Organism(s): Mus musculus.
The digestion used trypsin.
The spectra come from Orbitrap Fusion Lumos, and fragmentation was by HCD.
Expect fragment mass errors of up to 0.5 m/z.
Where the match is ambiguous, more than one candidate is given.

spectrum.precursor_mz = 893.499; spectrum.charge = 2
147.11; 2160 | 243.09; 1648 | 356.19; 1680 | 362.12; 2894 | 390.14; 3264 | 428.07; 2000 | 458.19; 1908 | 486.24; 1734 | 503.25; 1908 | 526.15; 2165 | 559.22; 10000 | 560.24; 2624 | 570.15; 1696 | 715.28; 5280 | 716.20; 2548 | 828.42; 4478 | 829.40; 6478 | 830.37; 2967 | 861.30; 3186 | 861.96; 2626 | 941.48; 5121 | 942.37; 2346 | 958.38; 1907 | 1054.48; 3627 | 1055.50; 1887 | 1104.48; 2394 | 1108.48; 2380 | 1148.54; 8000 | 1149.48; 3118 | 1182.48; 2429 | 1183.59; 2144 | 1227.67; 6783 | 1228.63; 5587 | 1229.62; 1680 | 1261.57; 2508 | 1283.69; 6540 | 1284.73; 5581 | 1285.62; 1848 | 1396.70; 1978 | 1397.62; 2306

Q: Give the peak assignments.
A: y6 at 559.22; y8 at 828.42; y9 at 941.48; y10 at 1054.48; y12 at 1283.69; y13 at 1396.70; y15^2+ at 829.40; b3 at 243.09; b4 at 390.14; b5 at 503.25; b9 at 958.38; b11 at 1227.67; b5-NH3 at 486.24; a4 at 362.12; y7 or b7-NH3 at 715.28; y6 13C at 560.24; y9 13C at 942.37; y10 13C at 1055.50; b11 13C at 1228.63; y12 13C at 1284.73

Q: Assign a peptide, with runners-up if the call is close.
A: GANFITQILLRPGASDL
Probability: 99%

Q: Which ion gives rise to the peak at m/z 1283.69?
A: Peak m/z 1283.69 -> y12: the last 12 residues (TQILLRPGASDL), charge 1+.